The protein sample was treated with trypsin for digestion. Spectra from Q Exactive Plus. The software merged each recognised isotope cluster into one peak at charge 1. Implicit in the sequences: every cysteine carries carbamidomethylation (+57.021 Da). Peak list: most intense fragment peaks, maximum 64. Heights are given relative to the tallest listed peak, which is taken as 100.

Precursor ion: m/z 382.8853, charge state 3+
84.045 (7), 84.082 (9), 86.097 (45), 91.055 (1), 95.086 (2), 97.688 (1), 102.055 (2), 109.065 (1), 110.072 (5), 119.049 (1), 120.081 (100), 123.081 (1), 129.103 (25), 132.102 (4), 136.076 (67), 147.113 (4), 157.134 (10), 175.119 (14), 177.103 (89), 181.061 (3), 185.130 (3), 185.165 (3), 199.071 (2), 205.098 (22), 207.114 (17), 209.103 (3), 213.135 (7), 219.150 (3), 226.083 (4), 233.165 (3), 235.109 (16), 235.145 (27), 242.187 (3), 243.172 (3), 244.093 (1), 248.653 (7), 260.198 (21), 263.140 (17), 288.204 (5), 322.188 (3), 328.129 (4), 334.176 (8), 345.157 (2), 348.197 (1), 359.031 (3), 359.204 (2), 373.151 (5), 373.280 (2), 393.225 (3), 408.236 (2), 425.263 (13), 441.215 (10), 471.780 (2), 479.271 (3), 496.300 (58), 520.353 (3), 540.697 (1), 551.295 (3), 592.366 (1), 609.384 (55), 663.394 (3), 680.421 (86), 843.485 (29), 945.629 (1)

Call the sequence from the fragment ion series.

Neutral precursor mass: 1145.634 Da, from m/z 382.8853 at charge 3+.

For the y series, read from the C-terminus and start from water plus a proton (19.018):
y1 175.119: +156.101 = R
y2 288.204: +113.085 = L/I
y3 425.263: +137.059 = H
y4 496.300: +71.037 = A
y5 609.384: +113.084 = L/I
y6 680.421: +71.037 = A
y7 843.485: +163.064 = Y
From the final y ion to the whole peptide (MH+): 303.16 = a gap (could be F + R, or M(+15.99) + R, in either order)

These singly charged ions give only part of the sequence: {303.16}YALAHLR. Any L could be I.

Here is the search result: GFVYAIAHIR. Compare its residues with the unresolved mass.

303.16: GFV, 303.158 by calculation
Peptide mass: 1145.635 Da (calculated).

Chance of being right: 0.99
Ions assigned:
120.081,Imm-F
177.103,a2
680.421,y6
136.076,Imm-Y
496.300,y4
609.384,y5
86.097,Imm-L/I
843.485,y7
235.145,int VY-CO
205.098,b2
263.140,int VY
207.114,int YA-CO
235.109,int YA
175.119,y1
425.263,y3
157.134,int AI-CO
334.176,int VYA
248.653,y4++
213.135,y3++
110.072,Imm-H
288.204,y2
209.103,int AH
663.394,y6-NH3
185.130,int AI
393.225,int AIAH
479.271,y4-NH3
322.188,int IAH
408.236,y3-NH3
471.780,y8++